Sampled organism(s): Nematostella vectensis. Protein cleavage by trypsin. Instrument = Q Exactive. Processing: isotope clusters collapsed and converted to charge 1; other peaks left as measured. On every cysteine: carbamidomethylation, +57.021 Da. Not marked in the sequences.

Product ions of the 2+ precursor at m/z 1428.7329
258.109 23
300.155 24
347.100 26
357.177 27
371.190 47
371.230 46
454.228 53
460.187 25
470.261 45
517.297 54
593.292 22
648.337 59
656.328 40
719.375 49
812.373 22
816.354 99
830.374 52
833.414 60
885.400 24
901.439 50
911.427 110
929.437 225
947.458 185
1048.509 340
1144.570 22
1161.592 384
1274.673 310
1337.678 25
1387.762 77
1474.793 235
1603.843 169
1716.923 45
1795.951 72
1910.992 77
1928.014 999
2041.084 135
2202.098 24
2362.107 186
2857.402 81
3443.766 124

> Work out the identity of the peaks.
517.297 = y4 | 648.337 = y5 | 719.375 = y6 | 833.414 = y7 | 947.458 = y8 | 1048.509 = y9 | 1161.592 = y10 | 1274.673 = y11 | 1387.762 = y12 | 1474.793 = y13 | 1603.843 = y14 | 1716.923 = y15 | 1928.014 = y17 | 2041.084 = y18 | 300.155 = b3 | 357.177 = b4 | 470.261 = b5 | 656.328 = b7 | 816.354 = b8 | 929.437 = b9 | 371.230 = y3-H2O | 1144.570 = y10-NH3 | 1910.992 = y17-NH3 | 911.427 = b9-H2O | 901.439 = a9 | 258.109 = QE internal | 347.100 = GEC internal | 371.190 = QEL internal | 454.228 = PNLE internal | 460.187 = LGEC internal

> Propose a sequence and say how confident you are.
VAEGLGECLPNLESIILTNNAMQELK
Match probability: 0.99

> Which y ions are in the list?
y4, y5, y6, y7, y8, y9, y10, y11, y12, y13, y14, y15, y17 and y18.

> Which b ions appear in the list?
b3, b4, b5, b7, b8 and b9.

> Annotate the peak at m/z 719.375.
The identity of the m/z 719.375 peak is y6: the last 6 residues (AMQELK), charge 1+.